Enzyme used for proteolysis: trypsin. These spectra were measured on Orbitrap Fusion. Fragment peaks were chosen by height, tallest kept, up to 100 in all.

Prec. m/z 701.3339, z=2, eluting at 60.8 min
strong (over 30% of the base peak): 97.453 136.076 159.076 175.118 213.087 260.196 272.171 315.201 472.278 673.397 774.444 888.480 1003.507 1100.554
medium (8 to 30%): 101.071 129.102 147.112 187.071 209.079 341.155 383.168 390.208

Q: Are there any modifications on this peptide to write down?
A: No.

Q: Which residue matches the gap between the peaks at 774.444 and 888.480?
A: For a gap of 114.036, the match is asparagine (N), with residue mass 114.043.

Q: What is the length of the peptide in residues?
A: 13 residues in total.

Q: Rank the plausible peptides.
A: DADPDNTGLLSQR, 99%

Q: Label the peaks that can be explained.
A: Imm-Q 101.07 | a2 159.08 | y1 175.12 | b2 187.07 | y3 390.21 | y6 673.40 | y7 774.44 | y8 888.48 | y9 1003.51 | y10 1100.55

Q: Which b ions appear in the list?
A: b2.

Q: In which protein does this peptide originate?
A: EF-hand domain-containing protein (CHLRE_07g347050v5, A0A2K3DL29), residues 296 to 308 (other genes whose proteins hold it: 1).